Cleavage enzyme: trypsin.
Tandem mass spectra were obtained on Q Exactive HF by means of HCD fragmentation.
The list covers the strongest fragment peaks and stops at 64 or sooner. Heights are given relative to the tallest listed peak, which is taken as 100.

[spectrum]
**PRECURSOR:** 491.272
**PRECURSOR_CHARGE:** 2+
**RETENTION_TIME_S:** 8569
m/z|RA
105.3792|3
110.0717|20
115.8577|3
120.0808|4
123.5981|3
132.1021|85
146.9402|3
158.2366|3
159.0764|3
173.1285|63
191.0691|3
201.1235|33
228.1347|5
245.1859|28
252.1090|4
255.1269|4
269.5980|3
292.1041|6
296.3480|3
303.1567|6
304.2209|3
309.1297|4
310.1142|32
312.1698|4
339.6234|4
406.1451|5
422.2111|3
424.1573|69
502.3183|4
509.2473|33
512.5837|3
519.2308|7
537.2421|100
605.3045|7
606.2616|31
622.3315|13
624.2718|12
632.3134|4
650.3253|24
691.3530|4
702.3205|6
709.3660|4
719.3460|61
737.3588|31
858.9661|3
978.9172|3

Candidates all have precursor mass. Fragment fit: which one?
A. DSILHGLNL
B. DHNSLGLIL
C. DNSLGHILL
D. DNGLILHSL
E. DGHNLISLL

The answer is DGHNLISLL, option E.

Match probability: 0.99
Peak labels: 110.0717 imm H | 132.1021 y1 | 173.1285 int. IS-CO | 201.1235 int. IS | 228.1347 int. NL | 245.1859 y2 | 252.1090 int. HN | 292.1041 b3-H2O | 309.1297 int. GHN | 310.1142 b3 | 406.1451 b4-H2O | 422.2111 int. GHNL | 424.1573 b4 | 509.2473 a5 | 519.2308 b5-H2O | 537.2421 b5 | 622.3315 a6 | 632.3134 b6-H2O | 650.3253 b6 | 709.3660 a7 | 719.3460 b7-H2O | 737.3588 b7